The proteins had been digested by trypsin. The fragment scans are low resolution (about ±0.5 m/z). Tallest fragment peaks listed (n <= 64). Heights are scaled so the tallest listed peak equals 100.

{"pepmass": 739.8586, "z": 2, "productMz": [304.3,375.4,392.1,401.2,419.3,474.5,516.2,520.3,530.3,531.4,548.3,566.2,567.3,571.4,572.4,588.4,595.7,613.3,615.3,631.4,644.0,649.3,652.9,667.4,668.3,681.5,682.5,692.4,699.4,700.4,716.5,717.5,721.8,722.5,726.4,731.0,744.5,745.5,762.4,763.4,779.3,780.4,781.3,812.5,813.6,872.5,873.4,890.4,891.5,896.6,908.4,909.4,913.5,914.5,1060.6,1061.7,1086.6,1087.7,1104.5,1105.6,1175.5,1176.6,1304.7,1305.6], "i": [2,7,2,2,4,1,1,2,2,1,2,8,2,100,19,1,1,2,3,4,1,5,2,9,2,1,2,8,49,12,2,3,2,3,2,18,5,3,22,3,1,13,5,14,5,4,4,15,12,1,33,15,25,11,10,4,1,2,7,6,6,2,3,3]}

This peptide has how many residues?
Number of residues: 13.

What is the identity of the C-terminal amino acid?
The residue is arginine (R).

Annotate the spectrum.
304.3 [y2]; 375.4 [y3]; 571.4 [y5]; 699.4 [y6]; 812.5 [y7]; 913.5 [y8]; 1060.6 [y9]; 419.3 [b4]; 566.2 [b5]; 667.4 [b6]; 780.4 [b7]; 908.4 [b8]; 1104.5 [b10]; 1175.5 [b11]; 401.2 [b4-H2O]; 548.3 [b5-H2O]; 649.3 [b6-H2O]; 762.4 [b7-H2O]; 890.4 [b8-H2O]; 1086.6 [b10-H2O]; 731.0 [p-H2O 2+]; 567.3 [b5 isotope]; 572.4 [y5 isotope]; 668.3 [b6 isotope]; 700.4 [y6 isotope]; 763.4 [b7-H2O isotope]; 781.3 [b7 isotope]; 813.6 [y7 isotope]; 909.4 [b8 isotope]; 914.5 [y8 isotope]; 1061.7 [y9 isotope]; 1105.6 [b10 isotope]; 1176.6 [b11 isotope]

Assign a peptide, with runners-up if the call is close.
1. SSDEFTLQPVAER, near certain, 99%

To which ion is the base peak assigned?
The peak at m/z 571.4 comes from y5, that is, the last 5 residues (PVAER), charge 1+.

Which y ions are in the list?
y2, y3, y5, y6, y7, y8 and y9.

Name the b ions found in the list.
b4, b5, b6, b7, b8, b10 and b11.

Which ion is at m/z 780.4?
Ion b7 is the peak at m/z 780.4: the first 7 residues (SSDEFTL), charge 1+.